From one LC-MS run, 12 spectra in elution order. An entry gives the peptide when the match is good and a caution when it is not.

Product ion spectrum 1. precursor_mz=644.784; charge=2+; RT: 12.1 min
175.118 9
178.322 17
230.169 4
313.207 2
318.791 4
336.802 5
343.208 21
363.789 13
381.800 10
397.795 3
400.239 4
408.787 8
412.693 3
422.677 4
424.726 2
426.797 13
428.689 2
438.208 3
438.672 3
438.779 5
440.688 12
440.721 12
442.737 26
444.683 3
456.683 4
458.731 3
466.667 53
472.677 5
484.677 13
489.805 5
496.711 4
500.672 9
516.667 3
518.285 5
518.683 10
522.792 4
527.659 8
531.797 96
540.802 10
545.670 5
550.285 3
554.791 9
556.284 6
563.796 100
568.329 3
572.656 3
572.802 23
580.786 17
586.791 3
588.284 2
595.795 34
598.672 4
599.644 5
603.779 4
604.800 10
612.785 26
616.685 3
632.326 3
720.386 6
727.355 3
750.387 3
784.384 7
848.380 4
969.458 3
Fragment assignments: y1 +R at 175.118, y3 +PA at 343.208, y8 2+ at 456.683, b4 at 632.326, y7-H3PO4 at 727.355, b2-CH4SO at 400.239, b4-CH4SO at 568.329, b6-H3PO4 at 848.380, p-H3PO4 2+ at 595.795, p-CH4SO 2+ at 612.785, intact tag at 230.169
Best match: [TMT6plex]-M[Oxidation]SPAM[Oxidation]S[Phospho]PAR
Certainty: probable, 85%
Calculated monoisotopic mass: 1287.5556 Da; Bond coverage: 4 of 8; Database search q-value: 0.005

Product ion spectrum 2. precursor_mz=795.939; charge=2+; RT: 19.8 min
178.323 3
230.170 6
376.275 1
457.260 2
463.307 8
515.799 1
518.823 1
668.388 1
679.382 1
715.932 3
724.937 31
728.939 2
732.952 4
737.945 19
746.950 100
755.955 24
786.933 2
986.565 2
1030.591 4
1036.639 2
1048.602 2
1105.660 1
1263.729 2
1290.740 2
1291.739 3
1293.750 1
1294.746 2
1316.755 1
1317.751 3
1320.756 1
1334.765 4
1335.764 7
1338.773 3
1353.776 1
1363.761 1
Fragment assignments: y1 +K[TMT6plex] at 376.275, y2 +S at 463.307, y4 +TD at 679.382, y5 +K[TMT6plex] at 1036.639, y5 2+ at 518.823, y6-H3PO4 at 1105.660, b3-H3PO4 at 457.260, b6-H3PO4 at 1030.591, b6-H3PO4 2+ at 515.799, p-H3PO4 2+ at 746.950, p-H2O 2+ at 786.933, intact tag at 230.170
Best match: [TMT6plex]-GTS[Phospho]K[TMT6plex]TDSK[TMT6plex]
Certainty: probable, 85%
Also possible: [TMT6plex]-GT[Phospho]SK[TMT6plex]TDSK[TMT6plex] - unlikely, 15%
Calculated monoisotopic mass: 1589.8634 Da; Bond coverage: 4 of 7; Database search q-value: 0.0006

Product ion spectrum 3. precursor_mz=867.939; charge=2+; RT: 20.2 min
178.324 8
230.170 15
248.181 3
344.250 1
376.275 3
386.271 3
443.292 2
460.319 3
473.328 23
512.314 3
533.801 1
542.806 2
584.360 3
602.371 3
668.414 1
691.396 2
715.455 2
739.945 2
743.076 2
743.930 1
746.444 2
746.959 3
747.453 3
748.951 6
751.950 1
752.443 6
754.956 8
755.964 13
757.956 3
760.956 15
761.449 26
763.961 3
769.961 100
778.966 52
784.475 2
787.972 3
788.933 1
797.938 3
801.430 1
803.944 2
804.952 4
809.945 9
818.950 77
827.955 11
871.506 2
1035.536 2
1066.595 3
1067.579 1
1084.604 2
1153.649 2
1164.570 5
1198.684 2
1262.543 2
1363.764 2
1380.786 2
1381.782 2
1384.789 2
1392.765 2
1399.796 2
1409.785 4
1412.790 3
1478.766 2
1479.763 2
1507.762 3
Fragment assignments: y1 +K[TMT6plex] at 376.275, y2 +P at 473.328, y3 +E at 602.371, y4 +I at 715.455, b1 +[TMT6plex]-R at 386.271, b2 +G at 443.292, b8 at 1262.543, y3-H2O at 584.360, y5-H3PO4 at 784.475, y6-H3PO4 at 871.506, b3-H3PO4 at 512.314, b4-H3PO4 at 668.414, b7-H3PO4 at 1035.536, b8-H3PO4 at 1164.570, p-H3PO4 2+ at 818.950, intact tag at 230.170
Best match: [TMT6plex]-RGS[Phospho]RSS[Phospho]IEPK[TMT6plex]
Certainty: likely, 70%
Also possible: [TMT6plex]-RGS[Phospho]RS[Phospho]SIEPK[TMT6plex] - unlikely, 30%

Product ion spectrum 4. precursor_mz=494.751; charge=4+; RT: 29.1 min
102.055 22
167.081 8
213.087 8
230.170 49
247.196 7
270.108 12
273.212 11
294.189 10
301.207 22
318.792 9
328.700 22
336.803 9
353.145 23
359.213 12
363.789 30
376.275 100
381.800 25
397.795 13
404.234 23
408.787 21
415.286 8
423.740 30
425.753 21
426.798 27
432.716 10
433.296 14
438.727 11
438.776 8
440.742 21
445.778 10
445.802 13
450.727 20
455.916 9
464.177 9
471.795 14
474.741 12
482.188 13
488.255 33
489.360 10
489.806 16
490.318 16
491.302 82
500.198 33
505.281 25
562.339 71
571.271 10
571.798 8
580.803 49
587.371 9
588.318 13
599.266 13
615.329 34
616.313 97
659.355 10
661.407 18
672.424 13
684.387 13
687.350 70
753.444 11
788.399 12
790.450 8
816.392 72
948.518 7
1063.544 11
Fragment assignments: y1 +K[TMT6plex] at 376.275, y2 +D at 491.302, y3 +A at 562.339, y4 +V at 661.407, y5 +E at 790.450, y7 +GT at 948.518, y8 +D at 1063.544, y9 2+ +P at 580.803, b1 +[TMT6plex]-E at 359.213, b2 +E at 488.255, b3 +Q at 616.313, b4 +A at 687.350, b5 +E at 816.392, y9-H2O 2+ at 571.798, a3 at 588.318, a4 at 659.355, a5 at 788.399, int(PD) at 213.087, int(PDG) at 270.108, int(PDGTE) at 500.198, int(PDGTEV) at 599.266, immonium E at 102.055, intact tag at 230.170
Best match: [TMT6plex]-EEQAEPDGTEVADK[TMT6plex]
Certainty: confident, 99%
Calculated monoisotopic mass: 1974.9788 Da; Bond coverage: 12 of 13; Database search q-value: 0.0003

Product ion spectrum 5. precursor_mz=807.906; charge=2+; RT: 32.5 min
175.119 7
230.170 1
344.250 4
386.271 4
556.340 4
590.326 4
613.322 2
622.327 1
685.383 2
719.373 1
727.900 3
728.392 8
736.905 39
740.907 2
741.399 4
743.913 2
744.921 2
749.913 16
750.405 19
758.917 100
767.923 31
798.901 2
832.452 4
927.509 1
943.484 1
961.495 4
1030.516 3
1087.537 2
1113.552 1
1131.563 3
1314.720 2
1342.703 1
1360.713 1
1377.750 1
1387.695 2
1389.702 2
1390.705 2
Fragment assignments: y1 +R at 175.119, y6 at 590.326, y7 +E at 719.373, y8 +L at 832.452, y9 +E at 961.495, b1 +[TMT6plex]-R at 386.271, y9-H2O at 943.484, y10-H3PO4 at 1030.516, y11-H3PO4 at 1131.563, b3-H3PO4 at 556.340, b4-H3PO4 at 685.383, b6-H3PO4 at 927.509, b10-H3PO4 2+ at 622.327, p-H3PO4 2+ at 758.917, p-H2O 2+ at 798.901, intact tag at 230.170
Best match: [TMT6plex]-RTS[Phospho]ELEAASSVR
Certainty: probable, 90%
Also possible: [TMT6plex]-RT[Phospho]SELEAASSVR - unlikely, 5%
Calculated monoisotopic mass: 1613.7977 Da; Bond coverage: 6 of 11

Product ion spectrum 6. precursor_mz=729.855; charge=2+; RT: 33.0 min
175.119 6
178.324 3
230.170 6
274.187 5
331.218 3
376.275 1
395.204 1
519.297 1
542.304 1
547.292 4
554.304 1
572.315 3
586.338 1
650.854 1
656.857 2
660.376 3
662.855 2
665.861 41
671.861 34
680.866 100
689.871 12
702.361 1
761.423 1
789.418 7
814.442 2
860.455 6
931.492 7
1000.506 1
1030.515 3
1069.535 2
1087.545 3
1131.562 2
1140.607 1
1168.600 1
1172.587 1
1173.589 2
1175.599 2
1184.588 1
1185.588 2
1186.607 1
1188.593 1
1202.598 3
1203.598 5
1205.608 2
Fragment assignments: y1 +R at 175.119, y2 +V at 274.187, b1 +[TMT6plex]-T at 331.218, b3 +SE at 547.292, b4 +L at 660.376, b5 +E at 789.418, b6 +A at 860.455, b7 +A at 931.492, y6-H3PO4 at 572.315, y8-H3PO4 at 814.442, y10-H3PO4 at 1030.515, b8-H3PO4 at 1000.506, b9-H3PO4 at 1087.545, b10-H3PO4 at 1186.607, a3 at 519.297, a5 at 761.423, p-H3PO4 2+ at 680.866, intact tag at 230.170
Best match: [TMT6plex]-TSELEAAS[Phospho]SVR
Certainty: possible, 50%
Also possible: [TMT6plex]-TSELEAASS[Phospho]VR - possible, 45%

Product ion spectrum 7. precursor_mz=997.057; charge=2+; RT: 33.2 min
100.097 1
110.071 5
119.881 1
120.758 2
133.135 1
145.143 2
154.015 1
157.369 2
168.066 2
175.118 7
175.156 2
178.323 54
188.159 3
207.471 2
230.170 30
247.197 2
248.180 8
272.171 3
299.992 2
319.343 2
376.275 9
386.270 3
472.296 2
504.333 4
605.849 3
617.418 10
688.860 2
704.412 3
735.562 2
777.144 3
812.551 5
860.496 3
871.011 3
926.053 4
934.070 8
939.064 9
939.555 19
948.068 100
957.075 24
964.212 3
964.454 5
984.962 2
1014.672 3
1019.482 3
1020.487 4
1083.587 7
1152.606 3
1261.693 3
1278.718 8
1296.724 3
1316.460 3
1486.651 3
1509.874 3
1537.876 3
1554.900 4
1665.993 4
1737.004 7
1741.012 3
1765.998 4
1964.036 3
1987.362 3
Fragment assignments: y1 +K[TMT6plex] at 376.275, y2 +Q at 504.333, y3 +L at 617.418, y7 at 1083.587, b1 +[TMT6plex]-R at 386.270, b7 2+ at 688.860, y8-H3PO4 at 1152.606, y9-H3PO4 at 1509.874, b3-H3PO4 at 812.551, b7-H3PO4 at 1278.718, p-H3PO4 2+ at 948.068, intact tag at 230.170
Best match: [TMT6plex]-RK[TMT6plex]S[Phospho]YTSDLQK[TMT6plex]
Certainty: probable, 95%
Calculated monoisotopic mass: 1992.1014 Da; Bond coverage: 5 of 9; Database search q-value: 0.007

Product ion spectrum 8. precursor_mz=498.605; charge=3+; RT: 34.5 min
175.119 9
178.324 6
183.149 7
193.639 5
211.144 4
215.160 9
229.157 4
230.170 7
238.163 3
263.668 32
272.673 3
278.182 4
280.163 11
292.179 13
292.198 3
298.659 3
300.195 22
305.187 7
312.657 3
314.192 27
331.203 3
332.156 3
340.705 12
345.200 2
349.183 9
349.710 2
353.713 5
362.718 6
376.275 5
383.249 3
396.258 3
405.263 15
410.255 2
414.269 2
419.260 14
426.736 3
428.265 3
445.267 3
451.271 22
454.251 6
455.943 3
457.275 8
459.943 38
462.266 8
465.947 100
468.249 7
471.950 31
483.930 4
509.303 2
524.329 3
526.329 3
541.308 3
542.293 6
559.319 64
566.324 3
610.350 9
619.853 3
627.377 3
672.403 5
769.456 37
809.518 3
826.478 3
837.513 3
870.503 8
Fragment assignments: y1 +R at 175.119, y3 +SS at 349.183, y4 +L at 462.266, y5 +P at 559.319, y5 2+ at 280.163, y6 +L at 672.403, y7 +P at 769.456, y8 +T at 870.503, b1 2+ +[TMT6plex]-R at 193.639, b2 2+ +A at 229.157, b3 2+ +S[Phospho] at 312.657, b6 2+ +TPL at 468.249, y3-NH3 at 332.156, y5-H2O at 541.308, y5-NH3 at 542.293, b3-H3PO4 at 526.329, b3-H3PO4 2+ at 263.668, b4-H3PO4 at 627.377, b4-H3PO4 2+ at 314.192, b5-H3PO4 2+ at 362.718, b6-H3PO4 at 837.513, b6-H3PO4 2+ at 419.260, b8-H3PO4 2+ at 524.329, p-H3PO4 3+ at 465.947, int(PL-CO) at 183.149, int(PL) at 211.144, intact tag at 230.170
Best match: [TMT6plex]-RAS[Phospho]TPLPLSSR
Certainty: confident, 98%
Calculated monoisotopic mass: 1492.7966 Da; Bond coverage: 9 of 10; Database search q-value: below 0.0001

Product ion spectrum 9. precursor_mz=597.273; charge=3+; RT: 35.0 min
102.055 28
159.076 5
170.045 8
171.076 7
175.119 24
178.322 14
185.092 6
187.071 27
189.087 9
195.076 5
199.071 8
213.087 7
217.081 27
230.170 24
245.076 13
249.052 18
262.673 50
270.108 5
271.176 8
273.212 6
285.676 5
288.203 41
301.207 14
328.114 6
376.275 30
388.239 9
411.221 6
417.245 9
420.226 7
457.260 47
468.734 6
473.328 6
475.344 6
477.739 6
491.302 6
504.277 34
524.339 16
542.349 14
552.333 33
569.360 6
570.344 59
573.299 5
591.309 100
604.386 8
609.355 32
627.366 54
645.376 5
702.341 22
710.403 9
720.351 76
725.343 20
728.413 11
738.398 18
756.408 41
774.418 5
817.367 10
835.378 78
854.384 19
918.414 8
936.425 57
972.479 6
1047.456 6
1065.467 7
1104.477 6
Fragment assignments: y1 +R at 175.119, y2 +L at 288.203, y3 +E at 417.245, y4 +S at 504.277, y5 +S at 591.309, y6 +E at 720.351, y7 +D at 835.378, y8 +T at 936.425, y9 +E at 1065.467, b1 +[TMT6plex]-A at 301.207, b2 +S at 388.239, b5 +S[Phospho]LG at 725.343, b6 +E at 854.384, y2-NH3 at 271.176, y5-H2O at 573.299, y6-H2O at 702.341, y7-H2O at 817.367, y8-H2O at 918.414, y9-H2O at 1047.456, y10-H2O at 1104.477, b3-H3PO4 at 457.260, b4-H3PO4 at 570.344, b5-H3PO4 at 627.366, b6-H3PO4 at 756.408, b8-H3PO4 at 972.479, a1 at 273.212, int(GE-CO) at 159.076, int(GE) at 187.071, int(TD-CO) at 189.087, int(TD-H2O) at 199.071, int(TD) at 217.081, int(DE) at 245.076, immonium E at 102.055, intact tag at 230.170
Best match: [TMT6plex]-ASS[Phospho]LGETDESSELR
Certainty: probable, 95%
Calculated monoisotopic mass: 1788.7982 Da; Bond coverage: 11 of 13; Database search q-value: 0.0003

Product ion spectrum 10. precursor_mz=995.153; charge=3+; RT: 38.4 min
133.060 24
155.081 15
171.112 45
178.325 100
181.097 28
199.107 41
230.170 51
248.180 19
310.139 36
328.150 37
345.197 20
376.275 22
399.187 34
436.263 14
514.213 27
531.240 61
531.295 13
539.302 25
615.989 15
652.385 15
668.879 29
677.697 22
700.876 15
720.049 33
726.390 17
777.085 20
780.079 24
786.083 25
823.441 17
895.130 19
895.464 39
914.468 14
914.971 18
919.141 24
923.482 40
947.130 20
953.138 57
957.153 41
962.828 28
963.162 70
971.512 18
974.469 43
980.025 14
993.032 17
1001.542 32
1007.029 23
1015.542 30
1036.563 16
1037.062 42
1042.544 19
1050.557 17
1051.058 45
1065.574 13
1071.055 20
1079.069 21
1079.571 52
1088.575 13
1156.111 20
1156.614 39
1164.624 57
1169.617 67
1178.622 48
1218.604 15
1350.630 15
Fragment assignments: y1 +N at 133.060, y5 at 531.240, b1 +[TMT6plex]-D at 345.197, b3 +SV at 531.295, b6 2+ +ALR at 436.263, y5-NH3 at 514.213, b8-H3PO4 2+ at 539.302, b18-H3PO4 2+ at 1050.557, b19-H3PO4 2+ at 1079.069, b21-NH3 2+ at 1218.604, intact tag at 230.170, b19-H3PO4 2+ isotope at 1079.571
Best match: [TMT6plex]-DSVALRHS[Phospho]NPRAEAELAAGPTPTEAN
Certainty: likely, 80%
Also possible: [TMT6plex]-DS[Phospho]VALRHSNPRAEAELAAGPTPTEAN - unlikely, 5%

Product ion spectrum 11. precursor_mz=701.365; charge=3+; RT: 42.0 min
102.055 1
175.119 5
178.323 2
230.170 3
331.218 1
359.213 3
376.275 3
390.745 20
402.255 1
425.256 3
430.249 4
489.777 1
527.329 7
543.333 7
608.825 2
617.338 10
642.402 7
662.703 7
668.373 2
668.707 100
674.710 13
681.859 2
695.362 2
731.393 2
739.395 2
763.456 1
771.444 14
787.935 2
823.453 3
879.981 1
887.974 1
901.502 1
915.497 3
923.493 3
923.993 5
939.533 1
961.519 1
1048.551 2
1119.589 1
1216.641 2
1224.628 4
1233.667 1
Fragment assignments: y1 +R at 175.119, y5 at 527.329, y7 2+ +PR at 390.745, b1 +[TMT6plex]-E at 359.213, b2 +A at 430.249, b3 +L at 543.333, b4 +V at 642.402, b5 +E at 771.444, b7 +PA at 939.533, y7-NH3 at 763.456, y8-H3PO4 2+ at 425.256, y9-H3PO4 2+ at 489.777, y12-H3PO4 at 1233.667, y12-H3PO4 2+ at 617.338, y13-H3PO4 2+ at 681.859, y14-H3PO4 2+ at 731.393, b10-H3PO4 at 1224.628, b12-H3PO4 2+ at 739.395, b15-H3PO4 2+ at 879.981, b16-H3PO4 2+ at 915.497, a1 at 331.218, a2 at 402.255, p-H3PO4 3+ at 668.707, p-H2O 3+ at 695.362, immonium E at 102.055, intact tag at 230.170
Best match: [TMT6plex]-EALVEPASES[Phospho]PRPALAR
Certainty: confident, 99%
Calculated monoisotopic mass: 2101.0772 Da; Bond coverage: 9 of 16; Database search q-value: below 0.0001

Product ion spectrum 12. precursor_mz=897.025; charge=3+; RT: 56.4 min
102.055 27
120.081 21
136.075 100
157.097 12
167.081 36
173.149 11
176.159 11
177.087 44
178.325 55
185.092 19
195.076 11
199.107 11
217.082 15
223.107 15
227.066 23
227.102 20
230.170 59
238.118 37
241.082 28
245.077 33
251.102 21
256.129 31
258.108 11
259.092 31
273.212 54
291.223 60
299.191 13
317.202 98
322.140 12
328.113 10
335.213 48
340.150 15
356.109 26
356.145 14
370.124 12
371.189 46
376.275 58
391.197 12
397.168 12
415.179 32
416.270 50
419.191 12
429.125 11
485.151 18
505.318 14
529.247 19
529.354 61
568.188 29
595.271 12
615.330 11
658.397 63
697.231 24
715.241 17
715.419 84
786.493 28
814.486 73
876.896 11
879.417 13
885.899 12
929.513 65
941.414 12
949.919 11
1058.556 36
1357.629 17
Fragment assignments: y2 +SA at 177.087, y3 +Y at 340.150, y6 +PSA at 595.271, b1 +[TMT6plex]-S at 317.202, b2 +V at 416.270, b3 +I at 529.354, b4 +E at 658.397, b5 +G at 715.419, b6 +V at 814.486, b7 +D at 929.513, b8 +E at 1058.556, y3-H2O at 322.140, b11-H3PO4 at 1357.629, a6 at 786.493, int(PSA-H2O) at 238.118, int(PSA) at 256.129, int(PSAY) at 419.191, immonium E at 102.055, immonium Y at 136.075, intact tag at 230.170
Best match: [TMT6plex]-SVIEGVDEDS[Phospho]DLS[Phospho]DDEPSAYSA
Certainty: probable, 90%
Also possible: [TMT6plex]-SVIEGVDEDS[Phospho]DLSDDEPS[Phospho]AYSA - unlikely, 5%
Calculated monoisotopic mass: 2688.0455 Da; Bond coverage: 11 of 21; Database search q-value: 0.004

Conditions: Material from Mus musculus was analysed. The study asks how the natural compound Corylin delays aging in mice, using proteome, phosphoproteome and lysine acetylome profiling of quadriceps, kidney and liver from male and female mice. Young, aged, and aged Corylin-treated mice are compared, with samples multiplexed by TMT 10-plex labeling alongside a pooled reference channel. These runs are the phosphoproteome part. Conditions of this sample: strain: C57BL/6J; material: quadriceps muscle; extract: TiO2 phosphopeptide enrichment (acetyl-lysine flow-through); sex: female; mixed groups: young, aged, aged + Corylin, pooled reference. Proteins were digested with trypsin. The data come from Orbitrap Fusion Lumos.